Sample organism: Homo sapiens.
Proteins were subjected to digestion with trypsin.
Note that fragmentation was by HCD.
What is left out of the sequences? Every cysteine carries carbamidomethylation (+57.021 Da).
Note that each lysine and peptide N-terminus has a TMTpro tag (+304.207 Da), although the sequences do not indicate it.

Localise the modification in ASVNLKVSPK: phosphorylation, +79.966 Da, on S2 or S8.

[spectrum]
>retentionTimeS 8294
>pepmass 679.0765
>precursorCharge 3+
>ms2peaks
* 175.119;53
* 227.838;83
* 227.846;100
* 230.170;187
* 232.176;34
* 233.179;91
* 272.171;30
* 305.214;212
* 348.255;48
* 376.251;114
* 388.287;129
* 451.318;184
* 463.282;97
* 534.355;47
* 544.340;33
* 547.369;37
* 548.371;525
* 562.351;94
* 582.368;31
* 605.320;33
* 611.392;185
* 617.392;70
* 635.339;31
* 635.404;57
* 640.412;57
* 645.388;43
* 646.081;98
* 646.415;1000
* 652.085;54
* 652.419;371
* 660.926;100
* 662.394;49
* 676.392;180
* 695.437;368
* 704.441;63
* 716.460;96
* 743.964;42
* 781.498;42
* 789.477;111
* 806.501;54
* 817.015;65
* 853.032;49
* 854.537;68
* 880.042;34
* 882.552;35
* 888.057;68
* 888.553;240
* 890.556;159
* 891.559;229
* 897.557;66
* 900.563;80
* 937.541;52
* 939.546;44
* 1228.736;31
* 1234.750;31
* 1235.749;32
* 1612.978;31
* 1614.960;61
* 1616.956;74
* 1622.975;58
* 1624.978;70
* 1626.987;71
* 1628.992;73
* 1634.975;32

The site turns out to be S8: ASVNLKVS[+79.9663]PK. The observation of b6²⁺ at 611.392, b4 at 676.392 and b5 at 789.477 is consistent with S8 and inconsistent with S2.

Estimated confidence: 99%
Assignments:
| m/z | ion |
|---|---|
| 305.21 | whole tag |
| 348.26 | a1 |
| 376.25 | b1 |
| 451.32 | y1 |
| 463.28 | b2 |
| 534.36 | a3 |
| 544.34 | b3-H2O |
| 548.37 | y2 |
| 562.35 | b3 |
| 611.39 | b6²⁺ |
| 617.39 | y3-H3PO4 |
| 646.42 | precursor-H3PO4³⁺ |
| 652.42 | b7-NH3²⁺ |
| 660.93 | b7²⁺ |
| 676.39 | b4 |
| 695.44 | b8-H3PO4²⁺ |
| 716.46 | y4-H3PO4 |
| 743.96 | b9-H3PO4²⁺ |
| 781.50 | y9-H3PO4²⁺ |
| 789.48 | b5 |
| 1228.74 | y5-H2O |